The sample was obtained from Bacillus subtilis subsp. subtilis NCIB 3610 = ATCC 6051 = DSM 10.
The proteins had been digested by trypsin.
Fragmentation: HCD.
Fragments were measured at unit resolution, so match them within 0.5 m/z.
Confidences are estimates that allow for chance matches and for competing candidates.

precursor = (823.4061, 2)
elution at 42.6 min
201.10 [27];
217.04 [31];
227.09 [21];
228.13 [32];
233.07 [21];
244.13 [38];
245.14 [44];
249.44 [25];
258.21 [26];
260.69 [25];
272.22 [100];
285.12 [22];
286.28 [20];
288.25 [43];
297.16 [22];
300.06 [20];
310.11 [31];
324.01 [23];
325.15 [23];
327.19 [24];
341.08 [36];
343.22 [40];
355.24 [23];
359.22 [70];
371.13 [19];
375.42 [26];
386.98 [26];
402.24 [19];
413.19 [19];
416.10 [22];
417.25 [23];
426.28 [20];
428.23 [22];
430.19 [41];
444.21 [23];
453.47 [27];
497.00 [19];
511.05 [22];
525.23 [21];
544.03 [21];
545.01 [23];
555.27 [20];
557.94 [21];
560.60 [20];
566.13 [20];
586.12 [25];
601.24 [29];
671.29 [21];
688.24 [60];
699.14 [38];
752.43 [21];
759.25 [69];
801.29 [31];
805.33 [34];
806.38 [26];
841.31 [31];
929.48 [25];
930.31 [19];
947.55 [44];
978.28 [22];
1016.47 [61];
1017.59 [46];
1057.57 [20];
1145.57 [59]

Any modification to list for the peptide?
No.

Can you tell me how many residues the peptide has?
Length: 15 residues.

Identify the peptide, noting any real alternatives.
DENAAESQISELALR
Chance of being right: 99%

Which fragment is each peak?
* 217.04 = a2
* 227.09 = b2-H2O
* 245.14 = b2
* 288.25 = y2
* 341.08 = b3-H2O or y3-H2O
* 359.22 = y3 or b3
* 402.24 = a4
* 413.19 = b4-NH3
* 430.19 = b4
* 601.24 = y5
* 671.29 = y6-NH3
* 688.24 = y6
* 699.14 = b7-H2O
* 801.29 = y7
* 929.48 = y8
* 930.31 = y8 M+1
* 1016.47 = y9
* 1017.59 = y9 M+1
* 1145.57 = y10